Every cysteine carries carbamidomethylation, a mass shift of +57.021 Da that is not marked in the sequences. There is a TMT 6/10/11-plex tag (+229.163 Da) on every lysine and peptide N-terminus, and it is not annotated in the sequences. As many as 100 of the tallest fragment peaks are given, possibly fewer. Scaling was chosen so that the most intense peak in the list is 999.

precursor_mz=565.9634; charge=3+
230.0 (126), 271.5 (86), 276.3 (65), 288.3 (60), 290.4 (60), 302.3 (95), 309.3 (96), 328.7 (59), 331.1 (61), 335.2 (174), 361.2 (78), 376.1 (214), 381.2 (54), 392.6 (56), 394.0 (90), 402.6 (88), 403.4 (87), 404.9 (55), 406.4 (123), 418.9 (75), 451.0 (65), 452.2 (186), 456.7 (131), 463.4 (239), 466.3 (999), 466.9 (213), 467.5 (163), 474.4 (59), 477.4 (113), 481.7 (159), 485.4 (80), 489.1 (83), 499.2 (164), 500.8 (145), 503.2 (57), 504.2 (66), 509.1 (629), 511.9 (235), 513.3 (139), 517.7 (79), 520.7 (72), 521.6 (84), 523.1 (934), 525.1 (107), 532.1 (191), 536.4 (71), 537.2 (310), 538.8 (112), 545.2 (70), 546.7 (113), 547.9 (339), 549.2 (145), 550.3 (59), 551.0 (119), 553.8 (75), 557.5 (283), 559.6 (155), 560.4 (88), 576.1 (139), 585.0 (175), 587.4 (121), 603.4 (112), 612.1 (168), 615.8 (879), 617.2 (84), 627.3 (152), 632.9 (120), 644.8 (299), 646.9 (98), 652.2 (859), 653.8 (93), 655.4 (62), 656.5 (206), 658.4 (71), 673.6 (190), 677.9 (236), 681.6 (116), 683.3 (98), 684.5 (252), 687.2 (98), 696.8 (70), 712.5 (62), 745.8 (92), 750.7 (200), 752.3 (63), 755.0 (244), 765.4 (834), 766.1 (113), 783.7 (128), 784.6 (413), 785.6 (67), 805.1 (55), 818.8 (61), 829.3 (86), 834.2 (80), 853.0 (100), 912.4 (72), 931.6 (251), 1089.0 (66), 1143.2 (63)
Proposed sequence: ELLAQFLDAMCR
Confidence: 99%
Modified residues: only the fixed ones
Molecular formula: C71[13C]4H123N18[15N]O21S2
Calculated monoisotopic mass: 1694.8687 Da
Mass error: -0.2 ppm
Bonds covered: 7 of 11
Organism: Paratrimastix pyriformis
Fragment ions: 335.2 = y2; 456.7 = y7²⁺; 466.3 = y3; 523.1 = b7²⁺; 537.2 = y4; 557.5 = a3; 560.4 = parent-H2O³⁺; 615.8 = b9²⁺; 652.2 = y5; 656.5 = b4; 681.6 = b10²⁺; 765.4 = y6; 784.6 = b5; 785.6 = b5 13C; 912.4 = y7; 931.6 = b6

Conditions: The specimen is from Paratrimastix pyriformis. Recorded for this sample: material: cells; tmt channels: differential centrifugation subcellular fractions (LOPIT). Protein digestion was performed with trypsin. Instrument: Orbitrap Fusion, CID. The fragment scans are low resolution (about ±0.5 m/z).